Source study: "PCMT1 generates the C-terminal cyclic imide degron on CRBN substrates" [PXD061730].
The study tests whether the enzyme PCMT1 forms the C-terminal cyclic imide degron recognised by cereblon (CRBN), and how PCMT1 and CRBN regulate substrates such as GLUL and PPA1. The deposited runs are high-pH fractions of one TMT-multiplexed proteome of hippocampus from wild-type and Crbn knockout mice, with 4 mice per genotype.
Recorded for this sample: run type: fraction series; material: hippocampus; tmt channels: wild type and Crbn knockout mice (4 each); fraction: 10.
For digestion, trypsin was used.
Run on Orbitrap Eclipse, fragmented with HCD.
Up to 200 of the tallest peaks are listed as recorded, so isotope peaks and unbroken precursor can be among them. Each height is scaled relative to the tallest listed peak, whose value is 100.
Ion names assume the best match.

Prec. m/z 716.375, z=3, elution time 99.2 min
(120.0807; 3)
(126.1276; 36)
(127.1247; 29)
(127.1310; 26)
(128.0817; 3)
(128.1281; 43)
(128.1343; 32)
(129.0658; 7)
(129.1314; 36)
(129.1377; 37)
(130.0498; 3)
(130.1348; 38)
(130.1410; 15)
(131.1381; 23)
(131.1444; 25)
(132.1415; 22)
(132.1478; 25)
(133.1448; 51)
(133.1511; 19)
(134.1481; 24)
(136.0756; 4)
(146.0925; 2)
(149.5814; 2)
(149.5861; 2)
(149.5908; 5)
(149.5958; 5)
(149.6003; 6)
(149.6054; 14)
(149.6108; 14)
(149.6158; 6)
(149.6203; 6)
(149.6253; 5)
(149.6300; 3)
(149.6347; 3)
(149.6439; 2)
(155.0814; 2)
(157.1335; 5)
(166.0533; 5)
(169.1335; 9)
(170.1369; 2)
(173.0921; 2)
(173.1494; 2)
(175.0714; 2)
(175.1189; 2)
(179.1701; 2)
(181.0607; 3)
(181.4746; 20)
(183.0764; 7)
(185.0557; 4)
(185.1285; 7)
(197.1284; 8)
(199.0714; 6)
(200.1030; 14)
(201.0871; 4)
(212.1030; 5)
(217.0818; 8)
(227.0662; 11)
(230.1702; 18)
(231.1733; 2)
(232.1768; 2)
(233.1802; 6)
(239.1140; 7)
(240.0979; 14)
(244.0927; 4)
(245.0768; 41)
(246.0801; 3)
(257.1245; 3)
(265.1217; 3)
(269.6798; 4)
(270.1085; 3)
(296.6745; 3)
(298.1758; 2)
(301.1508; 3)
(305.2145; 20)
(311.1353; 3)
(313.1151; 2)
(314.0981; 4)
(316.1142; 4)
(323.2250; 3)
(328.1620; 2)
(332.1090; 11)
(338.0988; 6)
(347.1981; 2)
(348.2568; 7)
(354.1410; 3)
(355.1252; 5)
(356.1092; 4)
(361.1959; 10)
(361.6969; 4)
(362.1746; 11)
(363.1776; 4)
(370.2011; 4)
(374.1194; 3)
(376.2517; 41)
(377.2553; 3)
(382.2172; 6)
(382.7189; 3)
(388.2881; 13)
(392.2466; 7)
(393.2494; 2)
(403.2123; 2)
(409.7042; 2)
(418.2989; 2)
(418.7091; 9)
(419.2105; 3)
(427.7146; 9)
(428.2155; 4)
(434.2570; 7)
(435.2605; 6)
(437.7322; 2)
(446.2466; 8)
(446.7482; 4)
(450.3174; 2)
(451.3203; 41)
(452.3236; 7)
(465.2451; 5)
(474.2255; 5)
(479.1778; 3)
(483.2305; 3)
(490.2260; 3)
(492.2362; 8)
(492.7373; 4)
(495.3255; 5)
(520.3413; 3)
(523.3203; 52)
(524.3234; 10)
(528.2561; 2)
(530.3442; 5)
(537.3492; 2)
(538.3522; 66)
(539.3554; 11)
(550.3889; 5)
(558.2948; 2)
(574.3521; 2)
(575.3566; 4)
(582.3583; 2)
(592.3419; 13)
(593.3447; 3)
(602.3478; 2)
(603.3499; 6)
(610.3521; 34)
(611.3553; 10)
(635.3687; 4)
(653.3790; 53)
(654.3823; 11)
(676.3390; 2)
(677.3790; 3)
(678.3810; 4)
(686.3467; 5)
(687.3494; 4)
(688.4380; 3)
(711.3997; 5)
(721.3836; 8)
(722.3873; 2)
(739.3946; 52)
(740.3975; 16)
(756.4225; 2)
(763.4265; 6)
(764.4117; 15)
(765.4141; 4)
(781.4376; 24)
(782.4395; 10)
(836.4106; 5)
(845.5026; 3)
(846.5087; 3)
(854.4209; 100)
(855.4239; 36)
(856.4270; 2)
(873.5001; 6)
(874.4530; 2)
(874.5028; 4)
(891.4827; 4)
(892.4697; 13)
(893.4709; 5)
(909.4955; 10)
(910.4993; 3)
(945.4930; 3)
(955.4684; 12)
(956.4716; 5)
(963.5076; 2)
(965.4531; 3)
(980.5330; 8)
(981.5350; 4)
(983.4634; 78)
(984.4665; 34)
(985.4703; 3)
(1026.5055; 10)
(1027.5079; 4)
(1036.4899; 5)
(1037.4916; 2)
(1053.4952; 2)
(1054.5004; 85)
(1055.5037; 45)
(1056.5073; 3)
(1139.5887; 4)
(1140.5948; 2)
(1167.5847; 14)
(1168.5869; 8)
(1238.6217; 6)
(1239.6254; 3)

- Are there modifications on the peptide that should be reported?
  Yes, the peptide has a TMTpro tag on the N-terminus and a TMTpro tag on K14.

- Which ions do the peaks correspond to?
  y1 +K[TMTpro] at 451.3203, y2 +S at 538.3522, y2^2 at 269.6798, y3 +D at 653.3790, y4 +Q at 781.4376, y5 +Q at 909.4955, y6 +A at 980.5330, b1 +[TMTpro]-A at 376.2517, b2 +F at 523.3203, b3 +S at 610.3521, b4 +E at 739.3946, b5 +D at 854.4209, b6 +E at 983.4634, b7 +A at 1054.5004, b8 +L at 1167.5847, b9 +A at 1238.6217, y2-18 at 520.3413, y3-18 at 635.3687, y4-18 at 763.4265, y4-17 at 764.4117, y4-18^2 at 382.2172, y5-18 at 891.4827, y5-17 at 892.4697, y5-18^2 at 446.2466, y6-17 at 963.5076, b3-18 at 592.3419, b4-18 at 721.3836, b5-18 at 836.4106, b6-18 at 965.4531, b7-18 at 1036.4899, a1 at 348.2568, a2 at 495.3255, a3 at 582.3583, a4 at 711.3997, a6 at 955.4684, a7 at 1026.5055, a8 at 1139.5887, internal-AL-28 at 157.1335, internal-EA-28 at 173.0921, internal-EA-18 at 183.0764, internal-AL at 185.1285, internal-SE-18 at 199.0714, internal-AQ at 200.1030, internal-EA at 201.0871, internal-SE at 217.0818, internal-ED-18 at 227.0662, internal-QD at 244.0927, internal-ED at 245.0768, internal-QQ at 257.1245, internal-SED-18 at 314.0981, internal-DEA at 316.1142, internal-AQQ at 328.1620, internal-SED at 332.1090, internal-EDE-18 at 356.1092, internal-EDE at 374.1194, internal-FSED at 479.1778, imm(F) at 120.0807, whole tag at 305.2145, tag reporter at 126.1276, tag reporter at 127.1247, tag reporter at 127.1310, tag reporter at 128.1281, tag reporter at 128.1343, tag reporter at 129.1314, tag reporter at 129.1377, tag reporter at 130.1348, tag reporter at 130.1410, tag reporter at 131.1381, tag reporter at 131.1444, tag reporter at 132.1415, tag reporter at 132.1478, tag reporter at 133.1448, tag reporter at 133.1511, tag reporter at 134.1481, internal-ED isotope at 246.0801, b1 isotope at 377.2553, y4-18^2 isotope at 382.7189, y5-18^2 isotope at 446.7482, y1 isotope at 452.3236, b2 isotope at 524.3234, y2 isotope at 539.3554, b3-18 isotope at 593.3447, b3 isotope at 611.3553, y3 isotope at 654.3823, b4-18 isotope at 722.3873, b4 isotope at 740.3975, y4-17 isotope at 765.4141, y4 isotope at 782.4395, b5 isotope at 855.4239, b5 2nd isotope at 856.4270, y5-17 isotope at 893.4709, y5 isotope at 910.4993, a6 isotope at 956.4716, y6 isotope at 981.5350, b6 isotope at 984.4665, b6 2nd isotope at 985.4703, a7 isotope at 1027.5079, b7-18 isotope at 1037.4916, b7 isotope at 1055.5037, b7 2nd isotope at 1056.5073, a8 isotope at 1140.5948, b8 isotope at 1168.5869, b9 isotope at 1239.6254

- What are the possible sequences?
  [TMTpro]-AFSEDEALAQQDSK[TMTpro] - 99%
Further peaks fit a co-eluting peptide: [TMTpro]-SPTSPVPVPVM[Oxidation]/2 at m/z 715.90, with y1 at 166.0533, y2 at 265.1217, y3 at 362.1746, y5 at 558.2948, b4 at 677.3790, b6 at 873.5001